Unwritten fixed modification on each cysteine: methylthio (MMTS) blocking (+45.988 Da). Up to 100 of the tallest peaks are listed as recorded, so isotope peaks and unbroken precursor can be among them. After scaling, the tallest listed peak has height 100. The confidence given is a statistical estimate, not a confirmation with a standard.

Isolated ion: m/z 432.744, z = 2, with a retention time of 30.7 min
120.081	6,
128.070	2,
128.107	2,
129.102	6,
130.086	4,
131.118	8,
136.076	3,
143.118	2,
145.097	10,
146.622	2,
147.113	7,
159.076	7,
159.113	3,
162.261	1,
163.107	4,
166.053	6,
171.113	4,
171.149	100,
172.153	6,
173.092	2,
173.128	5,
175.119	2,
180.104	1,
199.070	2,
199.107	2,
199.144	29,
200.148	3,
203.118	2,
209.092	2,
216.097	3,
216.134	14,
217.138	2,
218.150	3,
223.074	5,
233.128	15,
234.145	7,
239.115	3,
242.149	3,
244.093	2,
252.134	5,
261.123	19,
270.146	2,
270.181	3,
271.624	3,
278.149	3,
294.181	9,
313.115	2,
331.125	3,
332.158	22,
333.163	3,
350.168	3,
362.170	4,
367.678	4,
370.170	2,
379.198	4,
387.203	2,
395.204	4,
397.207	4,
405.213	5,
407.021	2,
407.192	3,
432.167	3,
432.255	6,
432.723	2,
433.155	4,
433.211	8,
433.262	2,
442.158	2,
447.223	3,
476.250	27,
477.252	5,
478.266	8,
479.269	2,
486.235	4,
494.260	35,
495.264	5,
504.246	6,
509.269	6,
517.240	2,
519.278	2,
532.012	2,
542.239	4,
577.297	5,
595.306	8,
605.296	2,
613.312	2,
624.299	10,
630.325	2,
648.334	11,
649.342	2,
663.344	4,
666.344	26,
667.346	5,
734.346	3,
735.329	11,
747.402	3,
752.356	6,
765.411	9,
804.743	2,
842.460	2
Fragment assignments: none made
Assignment: not identified

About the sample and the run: Origin (species): Marchantia polymorpha. Digestion enzyme: trypsin. For these measurements the instrument was Orbitrap Exploris 480 and fragmentation was done by HCD.